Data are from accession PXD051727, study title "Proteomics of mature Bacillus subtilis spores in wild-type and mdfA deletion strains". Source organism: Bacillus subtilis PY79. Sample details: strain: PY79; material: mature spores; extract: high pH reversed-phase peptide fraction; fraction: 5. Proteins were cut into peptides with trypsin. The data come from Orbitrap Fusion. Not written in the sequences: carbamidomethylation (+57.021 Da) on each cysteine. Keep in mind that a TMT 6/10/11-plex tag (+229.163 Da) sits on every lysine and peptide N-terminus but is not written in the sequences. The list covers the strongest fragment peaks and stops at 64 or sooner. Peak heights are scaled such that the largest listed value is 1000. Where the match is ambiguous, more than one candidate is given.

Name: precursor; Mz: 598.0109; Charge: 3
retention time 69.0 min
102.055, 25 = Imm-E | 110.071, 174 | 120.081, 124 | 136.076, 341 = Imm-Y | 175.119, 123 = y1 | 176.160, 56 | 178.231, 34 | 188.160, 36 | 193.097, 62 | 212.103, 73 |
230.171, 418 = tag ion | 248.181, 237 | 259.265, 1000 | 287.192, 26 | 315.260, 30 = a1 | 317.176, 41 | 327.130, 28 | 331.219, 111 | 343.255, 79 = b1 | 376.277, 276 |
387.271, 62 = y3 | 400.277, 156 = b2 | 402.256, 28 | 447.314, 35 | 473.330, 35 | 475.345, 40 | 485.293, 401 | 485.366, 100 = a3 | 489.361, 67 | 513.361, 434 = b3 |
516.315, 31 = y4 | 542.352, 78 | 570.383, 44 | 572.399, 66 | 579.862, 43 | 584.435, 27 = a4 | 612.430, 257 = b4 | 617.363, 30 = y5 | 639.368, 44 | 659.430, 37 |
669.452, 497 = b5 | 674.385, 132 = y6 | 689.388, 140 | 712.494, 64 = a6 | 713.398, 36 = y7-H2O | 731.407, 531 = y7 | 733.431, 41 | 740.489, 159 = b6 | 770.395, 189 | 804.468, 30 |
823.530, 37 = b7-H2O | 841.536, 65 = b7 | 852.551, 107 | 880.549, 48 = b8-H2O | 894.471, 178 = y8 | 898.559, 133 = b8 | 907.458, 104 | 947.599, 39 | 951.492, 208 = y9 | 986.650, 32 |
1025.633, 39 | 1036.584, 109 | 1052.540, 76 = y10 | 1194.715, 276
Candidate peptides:
1. IGIVGATGYGGTELVR (confidence 0.99)
Modifications: only the fixed ones; Formula: C77[13C]4H135N20[15N]O24; Theoretical neutral mass: 1791.0093 Da; Precursor mass error: +0.9 ppm; Cleavages seen: 14 of 15; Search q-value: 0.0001; Protein match: N-acetyl-gamma-glutamyl-phosphate reductase (argC, P23715); Protein positions: 3-18; Species: Bacillus subtilis; Observed mass: 1791.011 Da; Order not fixed by the main ion series: L14-V15